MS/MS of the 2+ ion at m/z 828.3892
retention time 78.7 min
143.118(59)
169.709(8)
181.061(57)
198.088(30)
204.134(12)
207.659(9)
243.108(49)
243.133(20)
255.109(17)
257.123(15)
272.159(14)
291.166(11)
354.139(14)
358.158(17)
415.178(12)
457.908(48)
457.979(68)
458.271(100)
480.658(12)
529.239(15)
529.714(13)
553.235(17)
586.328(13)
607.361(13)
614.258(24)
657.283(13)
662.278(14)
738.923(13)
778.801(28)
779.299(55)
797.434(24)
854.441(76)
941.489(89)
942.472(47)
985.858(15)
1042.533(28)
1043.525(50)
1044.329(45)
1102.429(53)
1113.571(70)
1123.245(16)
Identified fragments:
mz,ion
458.271,y4
586.328,y5
614.258,b5
797.434,y7
854.441,y8
941.489,y9
1042.533,y10
1113.571,y11
Candidate: (+43.01)-ENQQATSGPNQPSVR 0.99
PTMs: carbamylation on the N-terminus; Molecular formula: C65H106N24O27; Calculated mass: 1654.7659 Da; Precursor mass error: -1.3 ppm; Explained intensity: 33%; Protein's organism: Homo sapiens; Measured neutral mass: 1654.764 Da; Order not fixed by the main ion series: E1-Q4, P9-N10, P12-R15

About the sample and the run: The sample material stems from Homo sapiens. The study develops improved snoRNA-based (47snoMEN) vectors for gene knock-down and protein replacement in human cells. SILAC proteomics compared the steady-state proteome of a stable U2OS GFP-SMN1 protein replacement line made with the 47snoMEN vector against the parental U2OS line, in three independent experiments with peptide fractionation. Enzyme: trypsin. Fragmentation was carried out by HCD.